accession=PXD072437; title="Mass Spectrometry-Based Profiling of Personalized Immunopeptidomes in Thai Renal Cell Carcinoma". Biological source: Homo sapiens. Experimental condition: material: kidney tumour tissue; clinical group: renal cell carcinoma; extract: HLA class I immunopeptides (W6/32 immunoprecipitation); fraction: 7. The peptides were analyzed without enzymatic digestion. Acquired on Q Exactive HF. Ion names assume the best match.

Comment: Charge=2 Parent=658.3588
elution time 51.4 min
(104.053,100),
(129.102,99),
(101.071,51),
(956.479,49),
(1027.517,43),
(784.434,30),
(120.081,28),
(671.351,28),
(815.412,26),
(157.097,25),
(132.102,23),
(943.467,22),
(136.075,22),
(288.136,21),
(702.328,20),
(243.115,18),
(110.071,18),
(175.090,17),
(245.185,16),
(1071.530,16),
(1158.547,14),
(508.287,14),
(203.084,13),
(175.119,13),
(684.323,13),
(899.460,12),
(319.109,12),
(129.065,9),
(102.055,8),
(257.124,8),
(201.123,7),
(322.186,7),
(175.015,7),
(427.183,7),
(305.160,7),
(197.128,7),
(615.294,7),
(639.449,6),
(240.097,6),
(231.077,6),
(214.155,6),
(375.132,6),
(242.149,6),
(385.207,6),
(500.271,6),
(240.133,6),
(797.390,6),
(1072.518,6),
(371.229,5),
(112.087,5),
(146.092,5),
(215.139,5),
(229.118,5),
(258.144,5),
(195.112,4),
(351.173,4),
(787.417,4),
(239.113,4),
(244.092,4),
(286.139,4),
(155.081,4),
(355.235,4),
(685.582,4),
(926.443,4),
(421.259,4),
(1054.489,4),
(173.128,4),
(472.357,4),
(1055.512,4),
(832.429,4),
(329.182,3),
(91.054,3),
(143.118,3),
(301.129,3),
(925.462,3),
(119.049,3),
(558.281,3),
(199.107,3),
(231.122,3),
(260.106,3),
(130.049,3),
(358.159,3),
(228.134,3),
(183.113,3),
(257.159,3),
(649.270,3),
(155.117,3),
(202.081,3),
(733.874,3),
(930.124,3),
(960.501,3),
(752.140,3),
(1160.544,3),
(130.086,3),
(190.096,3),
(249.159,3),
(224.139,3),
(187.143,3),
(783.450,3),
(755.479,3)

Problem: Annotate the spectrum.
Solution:
y1+	132.102
y2+	245.185
b2+	258.144
b3+	371.229
b4+	500.271
b5+	615.294
b6+	702.328
b7+	815.412
b8+	943.467
b9+	1071.530
y3-H2O+	355.235
b2-H2O+	240.133
b6-H2O+	684.323
b8-H2O+	925.462
b8-NH3+	926.443
a7+	787.417
imm Q	101.071
imm E	102.055

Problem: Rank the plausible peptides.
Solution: {"KELEDSLQQLL": "firm, 99%"}